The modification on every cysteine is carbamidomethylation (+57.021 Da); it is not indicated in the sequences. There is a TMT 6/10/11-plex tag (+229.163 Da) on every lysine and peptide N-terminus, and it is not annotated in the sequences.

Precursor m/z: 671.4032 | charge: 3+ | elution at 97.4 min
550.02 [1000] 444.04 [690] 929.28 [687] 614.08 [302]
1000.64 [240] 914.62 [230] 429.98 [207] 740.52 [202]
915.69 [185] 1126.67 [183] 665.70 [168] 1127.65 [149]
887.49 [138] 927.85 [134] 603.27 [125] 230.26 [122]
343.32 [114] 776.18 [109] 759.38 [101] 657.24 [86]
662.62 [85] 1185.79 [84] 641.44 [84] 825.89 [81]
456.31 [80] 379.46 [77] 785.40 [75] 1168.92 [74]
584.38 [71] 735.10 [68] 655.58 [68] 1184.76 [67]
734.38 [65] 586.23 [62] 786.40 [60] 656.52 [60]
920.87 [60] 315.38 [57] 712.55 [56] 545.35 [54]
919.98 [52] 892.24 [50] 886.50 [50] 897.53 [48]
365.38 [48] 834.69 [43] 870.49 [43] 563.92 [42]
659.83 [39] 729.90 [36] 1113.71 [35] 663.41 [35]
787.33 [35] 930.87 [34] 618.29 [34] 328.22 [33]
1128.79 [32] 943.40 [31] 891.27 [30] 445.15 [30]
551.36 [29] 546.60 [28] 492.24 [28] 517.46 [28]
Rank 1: GKLEPDQIQTVLGR
Reliability: 0.99
Mods: only the fixed ones; Elemental formula: C83[13C]8H156N22[15N]2O26; Precursor mass error: +2.3 ppm; Bonds covered: 7 of 13; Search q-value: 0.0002; Source protein: Armadillo-type fold (PAPYR_6159, A0ABQ8UIE4); Protein's organism: Paratrimastix pyriformis; Precursor neutral mass: 2011.188 Da
Peak labels: 379.46 b3++ | 444.04 b4++ or y4+ | 545.35 y5+ | 550.02 b6++ | 563.92 y10++ | 614.08 b7++ | 665.70 prec-H2O+++ | 734.38 b9++ | 740.52 b3-NH3+ | 776.18 b10-H2O++ | 825.89 b11-H2O++ or b11-NH3++ | 834.69 b11++ | 886.50 b4+ | 891.27 b12++ | 914.62 y8+ | 1126.67 y10+ | 1127.65 y10+ M+1

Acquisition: Organism(s): Paratrimastix pyriformis. Recorded for this sample: material: cells; tmt channels: differential centrifugation subcellular fractions (LOPIT). Protease for the digest: trypsin. Peptides were fragmented with CID and the spectra were recorded on Orbitrap Fusion. Fragment masses are of low resolution, good to about 0.5 m/z.